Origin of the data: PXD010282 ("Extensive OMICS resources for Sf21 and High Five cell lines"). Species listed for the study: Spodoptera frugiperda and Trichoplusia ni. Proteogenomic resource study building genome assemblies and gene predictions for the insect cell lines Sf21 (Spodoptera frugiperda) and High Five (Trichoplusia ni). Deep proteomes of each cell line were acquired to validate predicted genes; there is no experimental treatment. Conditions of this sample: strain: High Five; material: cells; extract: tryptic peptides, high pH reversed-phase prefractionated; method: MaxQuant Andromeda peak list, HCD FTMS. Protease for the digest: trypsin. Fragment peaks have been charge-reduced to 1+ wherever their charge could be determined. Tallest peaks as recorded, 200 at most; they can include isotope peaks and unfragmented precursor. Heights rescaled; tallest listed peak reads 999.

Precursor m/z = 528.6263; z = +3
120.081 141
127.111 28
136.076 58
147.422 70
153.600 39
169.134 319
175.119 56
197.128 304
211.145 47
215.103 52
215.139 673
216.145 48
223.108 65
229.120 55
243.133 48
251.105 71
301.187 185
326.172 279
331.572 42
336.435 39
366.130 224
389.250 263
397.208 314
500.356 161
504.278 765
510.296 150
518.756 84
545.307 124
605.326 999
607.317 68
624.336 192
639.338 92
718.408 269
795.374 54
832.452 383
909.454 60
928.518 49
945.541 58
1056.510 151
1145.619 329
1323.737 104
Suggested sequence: EIPVEALNLTDTLR (confidence 0.99)
Precursor mass error: +0.3 ppm | Bonds covered: 9 of 13 | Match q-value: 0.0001 | From protein: Leucine-rich repeat-containing protein 57-like (LOC113492586, A0A7E5VC68) | Location: 28-41
Labelled peaks:
* 605.326 = y5+
* 504.278 = y4+
* 215.139 = a2+
* 832.452 = y7+
* 1145.619 = y10+
* 169.134 = int(PV-CO)
* 397.208 = int(PVEA)
* 197.128 = int(PV)
* 326.172 = int(PVE)
* 718.408 = y6+
* 389.250 = y3+
* 624.336 = int(PVEALN)
* 510.296 = int(PVEAL)
* 1323.737 = y12-H2O+
* 639.338 = b6+
* 945.541 = y8+
* 175.119 = y1+
* 229.120 = int(VE)
* 928.518 = y8-NH3+
* 216.145 = a2+ M+1
* 243.133 = b2+
* 211.145 = int(IP)